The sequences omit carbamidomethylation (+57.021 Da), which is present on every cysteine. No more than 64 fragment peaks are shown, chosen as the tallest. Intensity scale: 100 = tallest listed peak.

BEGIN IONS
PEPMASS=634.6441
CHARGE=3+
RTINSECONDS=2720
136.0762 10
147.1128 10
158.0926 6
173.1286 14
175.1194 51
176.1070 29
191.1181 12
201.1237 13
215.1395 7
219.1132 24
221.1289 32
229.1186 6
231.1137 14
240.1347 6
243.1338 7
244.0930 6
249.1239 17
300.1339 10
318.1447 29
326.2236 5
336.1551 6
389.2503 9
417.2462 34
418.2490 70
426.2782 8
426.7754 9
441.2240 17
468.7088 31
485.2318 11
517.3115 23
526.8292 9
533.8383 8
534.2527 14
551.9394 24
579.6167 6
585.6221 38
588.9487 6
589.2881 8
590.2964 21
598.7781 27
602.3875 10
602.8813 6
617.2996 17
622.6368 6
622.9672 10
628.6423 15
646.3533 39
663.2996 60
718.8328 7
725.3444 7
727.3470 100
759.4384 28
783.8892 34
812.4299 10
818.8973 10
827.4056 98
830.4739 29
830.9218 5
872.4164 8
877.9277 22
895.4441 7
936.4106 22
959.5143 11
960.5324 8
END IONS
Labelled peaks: 175.12 is y1 | 441.22 is y7++ | 534.25 is y9++ | 598.78 is y10++ | 663.30 is y11++ | 727.35 is y12++ | 783.89 is y13++ | 827.41 is y14++ | 551.94 is y14+++ | 877.93 is y15++ | 585.62 is y15+++ | 249.12 is b2 | 336.16 is b3 | 158.09 is y1-NH3 | 718.83 is y12-NH3++ | 818.90 is y14-NH3++ | 231.11 is b2-H2O | 318.14 is b3-H2O | 221.13 is a2 | 628.64 is parent-H2O+++ | 173.13 is int. SI-CO | 201.12 is int. SI
Best match: FTSIKEEADR(+14.02)FSAACR (probable)
Modifications: methylation on R10
Theoretical neutral mass: 1900.9101 Da
Bonds covered: 9 of 15
Source protein: Adhesin domain-containing protein (Esi_0024_0144, D8LJ91)
Protein's organism: Ectocarpus siliculosus
Precursor neutral mass: 1900.910 Da

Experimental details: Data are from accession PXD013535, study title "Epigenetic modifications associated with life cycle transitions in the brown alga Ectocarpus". Source species: Ectocarpus siliculosus. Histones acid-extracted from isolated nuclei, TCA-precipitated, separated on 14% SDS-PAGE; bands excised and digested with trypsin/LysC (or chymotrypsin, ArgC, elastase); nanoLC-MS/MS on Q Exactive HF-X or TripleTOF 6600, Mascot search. Sample conditions: strain: Ec32; material: histones from isolated nuclei; extract: acid-extracted histones, SDS-PAGE gel band, protease digest. Proteins were digested with trypsin. MS instrument: Q Exactive HF-X | fragmentation: HCD.